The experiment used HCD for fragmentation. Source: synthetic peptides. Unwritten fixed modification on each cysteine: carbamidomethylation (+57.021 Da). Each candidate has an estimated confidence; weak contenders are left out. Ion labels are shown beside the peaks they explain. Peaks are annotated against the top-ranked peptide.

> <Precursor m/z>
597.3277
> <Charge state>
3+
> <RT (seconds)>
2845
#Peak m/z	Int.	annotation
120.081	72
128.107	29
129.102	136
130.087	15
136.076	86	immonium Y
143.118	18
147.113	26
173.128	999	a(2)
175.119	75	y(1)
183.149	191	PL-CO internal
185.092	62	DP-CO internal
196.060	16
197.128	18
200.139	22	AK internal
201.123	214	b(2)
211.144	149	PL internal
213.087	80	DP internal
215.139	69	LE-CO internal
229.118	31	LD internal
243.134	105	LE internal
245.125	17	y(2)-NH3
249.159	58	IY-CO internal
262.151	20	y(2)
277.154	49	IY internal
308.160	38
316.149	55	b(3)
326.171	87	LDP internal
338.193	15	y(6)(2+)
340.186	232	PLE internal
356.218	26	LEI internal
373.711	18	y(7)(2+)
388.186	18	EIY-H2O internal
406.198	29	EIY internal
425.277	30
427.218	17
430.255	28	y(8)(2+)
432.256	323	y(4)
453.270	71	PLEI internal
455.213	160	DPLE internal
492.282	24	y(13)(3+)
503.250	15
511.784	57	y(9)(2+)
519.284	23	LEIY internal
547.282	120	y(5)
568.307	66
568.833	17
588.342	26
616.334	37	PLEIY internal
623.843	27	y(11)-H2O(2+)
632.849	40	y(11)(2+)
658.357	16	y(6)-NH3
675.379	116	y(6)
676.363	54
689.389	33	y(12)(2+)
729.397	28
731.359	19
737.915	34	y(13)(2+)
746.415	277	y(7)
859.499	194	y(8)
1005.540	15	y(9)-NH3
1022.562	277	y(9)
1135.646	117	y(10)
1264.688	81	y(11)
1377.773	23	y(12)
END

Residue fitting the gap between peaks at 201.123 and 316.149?
The gap equals 115.026 and corresponds to aspartate (D), which has a residue mass of 115.027.

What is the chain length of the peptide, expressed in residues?
16 residues in total.

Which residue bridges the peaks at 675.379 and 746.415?
The gap is 71.036, which matches alanine (A), residue mass 71.037.

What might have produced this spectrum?
SLDPLEIYIAKDGLSR
Chance of being right: 99%
Next best: none